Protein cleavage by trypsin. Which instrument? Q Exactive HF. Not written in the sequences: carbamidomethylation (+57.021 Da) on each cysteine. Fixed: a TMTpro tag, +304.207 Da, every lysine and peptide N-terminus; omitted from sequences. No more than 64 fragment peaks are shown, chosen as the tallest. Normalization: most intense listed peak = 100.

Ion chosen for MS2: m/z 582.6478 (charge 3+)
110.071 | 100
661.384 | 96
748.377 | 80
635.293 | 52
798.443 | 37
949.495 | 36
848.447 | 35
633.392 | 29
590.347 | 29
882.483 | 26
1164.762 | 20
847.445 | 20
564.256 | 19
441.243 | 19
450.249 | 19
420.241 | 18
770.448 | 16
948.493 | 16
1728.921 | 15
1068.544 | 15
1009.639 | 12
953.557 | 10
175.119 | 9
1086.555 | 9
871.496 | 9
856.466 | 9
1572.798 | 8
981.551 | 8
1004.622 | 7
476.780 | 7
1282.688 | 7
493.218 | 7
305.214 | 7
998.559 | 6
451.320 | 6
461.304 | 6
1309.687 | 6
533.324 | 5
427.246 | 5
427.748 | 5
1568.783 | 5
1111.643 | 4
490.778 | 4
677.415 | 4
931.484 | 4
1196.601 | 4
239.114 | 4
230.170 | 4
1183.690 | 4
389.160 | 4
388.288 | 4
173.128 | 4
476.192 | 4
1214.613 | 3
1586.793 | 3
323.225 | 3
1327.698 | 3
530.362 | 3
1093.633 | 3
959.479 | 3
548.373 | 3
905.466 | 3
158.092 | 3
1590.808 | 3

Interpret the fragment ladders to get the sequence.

The precursor sits at m/z 582.6478 with charge 3+, so the neutral mass is 1744.922 Da.

y series, read from the C-terminus, starting from water plus a proton (19.018):
y1 175.119: +156.101 = R
y? 493.218: +318.099 = a gap (residues unknown)
y? 564.256: +71.038 = A
y? 635.293: +71.037 = A
y? 748.377: +113.084 = L/I
y? 847.445: +99.068 = V
y? 948.493: +101.048 = T
Remainder from the last y ion to MH+: 797.44 = a gap (residues unknown)

Starting from a proton (1.007), the b series reads from the N-terminus:
b1 420.241: +419.234 = D with the terminal +304.21
b2 533.324: +113.083 = L/I
b3 590.347: +57.023 = G
b4 661.384: +71.037 = A
b5 798.443: +137.059 = H
b7 998.559: +200.116 = maybe L/I + S, or T + V; order not shown
b8 1111.643: +113.084 = L/I

Reading, N- to C-terminus: DLGAHTVLAA[318.099 Da]R (unresolved stretches are given as masses). Leu and Ile weigh the same, so both are written L.

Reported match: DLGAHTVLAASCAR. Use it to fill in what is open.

SC[Carbamidomethyl]A weighs 318.100, for the gap of 318.099.
Its calculated mass is 1744.921 Da, and the precursor gives 1744.922.

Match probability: 99%
Fragment annotation: immonium H = 110.071; y1-NH3 = 158.092; y1 = 175.119; internal HT = 239.114; cleaved tag = 305.214; y3-NH3 = 389.160; b1 = 420.241; b6-H2O++ = 441.243; b6++ = 450.249; y4-NH3 = 476.192; b7-H2O++ = 490.778; y4 = 493.218; b2 = 533.324; y5 = 564.256; b3 = 590.347; a4 = 633.392; y6 = 635.293; b4 = 661.384; y7 = 748.377; a5 = 770.448; b5 = 798.443; y8 = 847.445; y9 = 948.493; b7 = 998.559; b8-H2O = 1093.633; b8 = 1111.643